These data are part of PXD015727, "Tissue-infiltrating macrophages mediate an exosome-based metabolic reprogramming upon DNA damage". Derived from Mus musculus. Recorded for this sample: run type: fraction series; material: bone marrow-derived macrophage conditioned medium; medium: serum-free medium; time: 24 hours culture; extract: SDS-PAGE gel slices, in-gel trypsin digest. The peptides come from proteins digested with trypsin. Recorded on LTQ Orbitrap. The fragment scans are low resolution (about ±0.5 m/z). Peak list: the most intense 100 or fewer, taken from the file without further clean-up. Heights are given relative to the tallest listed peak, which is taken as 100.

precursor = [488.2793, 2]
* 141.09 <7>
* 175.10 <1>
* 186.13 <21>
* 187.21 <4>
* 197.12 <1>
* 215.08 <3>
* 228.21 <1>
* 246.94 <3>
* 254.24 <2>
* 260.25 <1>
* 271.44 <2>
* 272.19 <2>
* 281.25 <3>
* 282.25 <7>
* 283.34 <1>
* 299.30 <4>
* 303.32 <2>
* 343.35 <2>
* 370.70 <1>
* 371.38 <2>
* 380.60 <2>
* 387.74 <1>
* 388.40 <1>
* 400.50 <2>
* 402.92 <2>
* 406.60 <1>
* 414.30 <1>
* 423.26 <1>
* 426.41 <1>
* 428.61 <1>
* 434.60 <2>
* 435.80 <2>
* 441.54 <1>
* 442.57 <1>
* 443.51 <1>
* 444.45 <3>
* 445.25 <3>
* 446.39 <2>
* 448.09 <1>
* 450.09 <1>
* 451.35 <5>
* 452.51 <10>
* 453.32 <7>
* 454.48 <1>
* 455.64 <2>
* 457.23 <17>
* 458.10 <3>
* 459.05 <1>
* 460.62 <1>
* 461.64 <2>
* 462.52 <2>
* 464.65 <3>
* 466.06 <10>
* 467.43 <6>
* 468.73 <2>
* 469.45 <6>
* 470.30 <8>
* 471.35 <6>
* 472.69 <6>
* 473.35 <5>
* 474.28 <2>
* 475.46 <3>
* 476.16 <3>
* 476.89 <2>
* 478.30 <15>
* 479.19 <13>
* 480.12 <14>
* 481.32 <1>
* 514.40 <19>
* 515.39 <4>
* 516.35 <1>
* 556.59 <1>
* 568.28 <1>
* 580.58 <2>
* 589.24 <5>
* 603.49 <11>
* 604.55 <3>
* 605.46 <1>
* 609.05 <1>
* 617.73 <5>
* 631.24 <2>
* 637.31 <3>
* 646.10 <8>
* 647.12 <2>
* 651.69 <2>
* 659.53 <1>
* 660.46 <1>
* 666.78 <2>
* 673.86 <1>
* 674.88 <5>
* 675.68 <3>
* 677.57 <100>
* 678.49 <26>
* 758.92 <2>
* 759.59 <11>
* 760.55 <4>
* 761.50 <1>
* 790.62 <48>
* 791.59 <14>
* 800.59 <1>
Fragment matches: y5 (457.23), y6 +G (514.40), y7 +Y (677.57), y8 +I (790.62), b1 +[Carbamidomethyl]-K (186.13), b2 +I (299.30), b3 +Y (462.52), b2-18 (281.25), b2-17 (282.25), b3-18 (444.45), b3-17 (445.25), y5 13C (458.10), y6 13C (515.39), y7 13C (678.49), y8 13C (791.59)
Top hit: [Carbamidomethyl]-KIYGPGAGR, 0.80; alternatively K[Carbamidomethyl]IYGPGAGR, 0.10
The site of the modification is ambiguous.
Source protein: CD5 antigen-like (Cd5l, Q9QWK4)
Species: Mus musculus
Observed mass: 974.544 Da